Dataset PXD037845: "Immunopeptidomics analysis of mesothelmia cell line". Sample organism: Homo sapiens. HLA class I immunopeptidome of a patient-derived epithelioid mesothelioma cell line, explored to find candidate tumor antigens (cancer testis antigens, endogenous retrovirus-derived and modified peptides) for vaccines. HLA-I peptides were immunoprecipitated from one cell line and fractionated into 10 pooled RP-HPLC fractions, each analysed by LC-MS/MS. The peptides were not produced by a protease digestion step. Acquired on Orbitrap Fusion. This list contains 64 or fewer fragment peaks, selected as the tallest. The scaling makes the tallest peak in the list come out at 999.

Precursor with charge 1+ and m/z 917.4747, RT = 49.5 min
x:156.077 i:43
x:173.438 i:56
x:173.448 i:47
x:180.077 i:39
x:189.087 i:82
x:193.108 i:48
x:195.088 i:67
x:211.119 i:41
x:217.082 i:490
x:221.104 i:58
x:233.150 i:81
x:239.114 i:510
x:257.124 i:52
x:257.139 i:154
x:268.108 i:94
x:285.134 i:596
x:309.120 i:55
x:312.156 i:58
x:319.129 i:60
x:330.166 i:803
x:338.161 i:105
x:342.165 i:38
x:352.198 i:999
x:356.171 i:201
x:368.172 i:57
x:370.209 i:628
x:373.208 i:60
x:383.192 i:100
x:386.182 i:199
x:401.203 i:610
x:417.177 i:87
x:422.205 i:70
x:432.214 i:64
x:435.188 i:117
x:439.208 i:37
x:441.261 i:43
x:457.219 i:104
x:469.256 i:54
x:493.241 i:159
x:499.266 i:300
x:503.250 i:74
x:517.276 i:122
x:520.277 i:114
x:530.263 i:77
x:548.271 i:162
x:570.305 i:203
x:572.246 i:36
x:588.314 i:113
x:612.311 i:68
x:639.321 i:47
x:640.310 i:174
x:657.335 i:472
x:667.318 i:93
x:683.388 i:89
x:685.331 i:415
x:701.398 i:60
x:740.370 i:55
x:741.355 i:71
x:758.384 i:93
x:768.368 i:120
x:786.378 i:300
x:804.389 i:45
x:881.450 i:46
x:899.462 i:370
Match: SEIAFHTI
Chance of being right: 0.80
Other possibilities: SELAFHTL, 0.15
Interpreted peaks (top candidate):
a2+ 189.087
internal HT-CO 211.119
b2+ 217.082
internal HT-H2O 221.104
y2+ 233.150
internal HT 239.114
internal FH-CO 257.139
internal FH 285.134
b3+ 330.166
y3-H2O+ 352.198
internal AFH 356.171
internal FHT-H2O 368.172
y3+ 370.209
a4+ 373.208
b4-H2O+ 383.192
internal FHT 386.182
b4+ 401.203
internal AFHT 457.219
internal IAFH 469.256
y4-H2O+ 499.266
y4+ 517.276
a5+ 520.277
b5-H2O+ 530.263
b5+ 548.271
y5-H2O+ 570.305
y5+ 588.314
a6+ 657.335
b6-H2O+ 667.318
y6-H2O+ 683.388
b6+ 685.331
y6+ 701.398
a7+ 758.384
b7-H2O+ 768.368
b7+ 786.378
precursor-H2O+ 899.462